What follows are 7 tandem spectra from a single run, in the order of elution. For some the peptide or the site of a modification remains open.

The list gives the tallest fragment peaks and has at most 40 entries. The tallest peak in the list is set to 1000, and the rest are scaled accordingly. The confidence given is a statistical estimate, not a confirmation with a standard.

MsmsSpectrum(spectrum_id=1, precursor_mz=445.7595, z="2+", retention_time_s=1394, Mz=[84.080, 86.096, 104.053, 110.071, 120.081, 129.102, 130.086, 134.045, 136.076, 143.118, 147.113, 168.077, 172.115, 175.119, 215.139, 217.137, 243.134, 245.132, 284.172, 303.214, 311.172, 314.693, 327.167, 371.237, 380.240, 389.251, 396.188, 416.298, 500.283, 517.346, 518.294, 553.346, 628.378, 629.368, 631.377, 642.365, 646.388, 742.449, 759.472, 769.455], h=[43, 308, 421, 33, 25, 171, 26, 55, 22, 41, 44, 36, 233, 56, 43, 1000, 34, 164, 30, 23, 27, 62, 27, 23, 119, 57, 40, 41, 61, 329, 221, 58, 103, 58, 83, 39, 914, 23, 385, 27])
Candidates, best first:
  MLETLRK (confident, 99%)
Annotated peaks: 84.080 = imm. K-NH3; 86.096 = imm. L/I; 104.053 = imm. M; 129.102 = y_1-H2O; 130.086 = y_1-NH3; 147.113 = y_1; 215.139 = int(TL); 217.137 = a_2; 243.134 = int(LE); 245.132 = b_2; 303.214 = y_2; 314.693 = y_5-H2O++; 371.237 = y_6-H2O++; 380.240 = y_6++; 416.298 = y_3; 500.283 = int(ETLR); 517.346 = y_4; 628.378 = y_5-H2O; 646.388 = y_5; 742.449 = y_6-NH3; 759.472 = y_6

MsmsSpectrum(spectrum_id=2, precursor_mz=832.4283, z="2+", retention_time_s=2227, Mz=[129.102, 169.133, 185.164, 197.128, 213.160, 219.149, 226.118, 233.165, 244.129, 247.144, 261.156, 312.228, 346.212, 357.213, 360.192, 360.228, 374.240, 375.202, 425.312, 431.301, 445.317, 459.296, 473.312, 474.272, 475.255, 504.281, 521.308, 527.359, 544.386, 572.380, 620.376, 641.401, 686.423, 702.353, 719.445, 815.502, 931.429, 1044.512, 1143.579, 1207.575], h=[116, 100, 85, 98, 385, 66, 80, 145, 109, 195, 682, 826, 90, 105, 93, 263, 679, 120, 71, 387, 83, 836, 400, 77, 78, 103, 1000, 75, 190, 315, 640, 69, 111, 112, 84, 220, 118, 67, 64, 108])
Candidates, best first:
  FIPVYITENM(+15.99)VGHK (probable, 90%)
Annotated peaks: 129.102 = y_1-H2O; 233.165 = a_2; 261.156 = b_2; 702.353 = y_12++; 931.429 = y_8; 1044.512 = y_9; 1143.579 = y_10-CH4SO; 1207.575 = y_10

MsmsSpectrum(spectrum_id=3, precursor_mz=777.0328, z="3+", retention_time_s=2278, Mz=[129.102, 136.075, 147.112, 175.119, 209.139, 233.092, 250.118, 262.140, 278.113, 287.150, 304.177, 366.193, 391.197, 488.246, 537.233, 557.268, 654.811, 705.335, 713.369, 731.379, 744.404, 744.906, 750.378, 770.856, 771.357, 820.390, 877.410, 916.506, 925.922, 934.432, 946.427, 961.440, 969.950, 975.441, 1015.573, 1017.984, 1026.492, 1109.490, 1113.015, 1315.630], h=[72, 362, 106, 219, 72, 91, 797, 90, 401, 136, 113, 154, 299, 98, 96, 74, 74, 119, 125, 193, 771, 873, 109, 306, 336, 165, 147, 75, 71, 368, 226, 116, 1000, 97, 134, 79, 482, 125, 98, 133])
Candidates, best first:
  NYIANNVMTYGEIDSRPTDR (confident, 99%)
Annotated peaks: 136.075 = imm. Y; 175.119 = y_1; 250.118 = a_2; 278.113 = b_2; 366.193 = y_6++; 391.197 = b_3; 488.246 = y_4; 654.811 = y_11++; 705.335 = y_12++; 713.369 = y_6-H2O; 731.379 = y_6; 770.856 = y_13++; 771.357 = prec-NH3+++; 820.390 = y_14++; 877.410 = y_15++; 925.922 = y_16-NH3++; 934.432 = y_16++; 961.440 = b_17-NH3++; 969.950 = b_17++; 1017.984 = y_18-NH3++; 1026.492 = y_18++

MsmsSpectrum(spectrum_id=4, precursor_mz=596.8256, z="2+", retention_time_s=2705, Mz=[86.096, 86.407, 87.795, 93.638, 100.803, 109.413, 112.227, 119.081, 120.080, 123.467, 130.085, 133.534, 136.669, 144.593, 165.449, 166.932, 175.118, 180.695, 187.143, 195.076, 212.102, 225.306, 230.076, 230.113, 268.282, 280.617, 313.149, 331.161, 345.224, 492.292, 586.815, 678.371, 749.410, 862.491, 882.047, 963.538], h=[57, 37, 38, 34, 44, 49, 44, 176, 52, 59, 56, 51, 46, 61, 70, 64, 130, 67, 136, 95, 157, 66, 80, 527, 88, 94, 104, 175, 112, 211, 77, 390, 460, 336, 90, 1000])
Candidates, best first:
  TQTLAWFAVR (confident, 99%)
Annotated peaks: 86.096 = imm. L/I; 120.080 = imm. F; 175.118 = y_1; 212.102 = b_2-H2O; 230.113 = b_2; 313.149 = b_3-H2O; 331.161 = b_3; 345.224 = y_3; 492.292 = y_4; 678.371 = y_5; 749.410 = y_6; 862.491 = y_7; 963.538 = y_8

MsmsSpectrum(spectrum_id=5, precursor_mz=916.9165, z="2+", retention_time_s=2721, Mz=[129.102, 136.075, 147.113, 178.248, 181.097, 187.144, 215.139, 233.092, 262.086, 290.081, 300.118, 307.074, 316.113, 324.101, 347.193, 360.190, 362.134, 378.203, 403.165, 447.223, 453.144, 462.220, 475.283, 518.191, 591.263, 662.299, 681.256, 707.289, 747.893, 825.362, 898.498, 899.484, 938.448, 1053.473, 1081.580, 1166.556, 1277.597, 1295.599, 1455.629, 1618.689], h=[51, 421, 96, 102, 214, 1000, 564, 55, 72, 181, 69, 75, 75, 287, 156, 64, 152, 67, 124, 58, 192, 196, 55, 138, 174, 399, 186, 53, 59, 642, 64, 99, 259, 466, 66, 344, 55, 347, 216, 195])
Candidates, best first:
  TIYC(+57.02)ELDIYAEDAEK (confident, 99%)
Annotated peaks: 129.102 = y_1-H2O; 136.075 = imm. Y; 147.113 = y_1; 187.144 = a_2; 215.139 = b_2; 262.086 = int(C(+57.02)E-CO); 290.081 = int(C(+57.02)E); 316.113 = int(AED); 324.101 = int(YC(+57.02)); 347.193 = y_3; 360.190 = b_3-H2O; 378.203 = b_3; 403.165 = int(C(+57.02)EL); 453.144 = int(YC(+57.02)E); 462.220 = y_4; 518.191 = int(C(+57.02)ELD); 591.263 = y_5; 662.299 = y_6; 825.362 = y_7; 938.448 = y_8; 1053.473 = y_9; 1166.556 = y_10; 1277.597 = y_11-H2O; 1295.599 = y_11; 1455.629 = y_12; 1618.689 = y_13

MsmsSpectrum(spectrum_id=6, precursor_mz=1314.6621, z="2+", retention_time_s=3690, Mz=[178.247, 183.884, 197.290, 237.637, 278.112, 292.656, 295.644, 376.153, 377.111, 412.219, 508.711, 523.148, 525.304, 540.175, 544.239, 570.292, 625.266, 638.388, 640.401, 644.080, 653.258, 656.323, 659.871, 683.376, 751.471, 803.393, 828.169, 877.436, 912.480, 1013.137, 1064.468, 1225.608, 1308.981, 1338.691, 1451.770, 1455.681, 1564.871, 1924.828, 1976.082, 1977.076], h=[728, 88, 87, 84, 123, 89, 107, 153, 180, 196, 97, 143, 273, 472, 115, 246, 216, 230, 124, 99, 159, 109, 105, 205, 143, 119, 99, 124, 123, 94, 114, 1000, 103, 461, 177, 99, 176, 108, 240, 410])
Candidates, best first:
  YNM(+15.99)DIPTNVLILPTDSAAIFFEK (probable, 90%)
Annotated peaks: 278.112 = b_2; 376.153 = int(M(+15.99)DI); 377.111 = int(NM(+15.99)D); 412.219 = int(PTNV); 523.148 = b_4-NH3; 525.304 = int(PTNVL); 540.175 = b_4; 570.292 = y_4; 625.266 = a_5; 638.388 = int(PTNVLI); 653.258 = b_5; 683.376 = y_5; 912.480 = y_8; 1064.468 = b_9; 1225.608 = y_11; 1338.691 = y_12; 1451.770 = y_13; 1564.871 = y_14; 1976.082 = y_18; 1977.076 = y_18 M+1

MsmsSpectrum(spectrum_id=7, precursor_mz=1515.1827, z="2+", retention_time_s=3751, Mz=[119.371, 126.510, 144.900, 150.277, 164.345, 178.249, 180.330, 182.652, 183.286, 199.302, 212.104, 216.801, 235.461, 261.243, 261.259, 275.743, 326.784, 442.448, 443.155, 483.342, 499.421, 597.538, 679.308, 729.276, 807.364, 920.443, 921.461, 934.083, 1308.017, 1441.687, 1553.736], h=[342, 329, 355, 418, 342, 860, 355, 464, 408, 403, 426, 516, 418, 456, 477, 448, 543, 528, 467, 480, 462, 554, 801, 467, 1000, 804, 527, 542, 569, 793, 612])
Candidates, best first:
  TYQGFDPNSSESYIMFEILQSANMEK (possible, 60%)
  none of these (possible, 40%)
Annotated peaks: 679.308 = y_6; 807.364 = y_7; 920.443 = y_8

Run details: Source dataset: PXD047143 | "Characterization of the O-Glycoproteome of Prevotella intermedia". Derived from Prevotella intermedia ATCC 25611 = DSM 20706. Conditions of this sample: strain: ATCC 25611. Enzyme used for proteolysis: trypsin. Spectra from Orbitrap Fusion Lumos.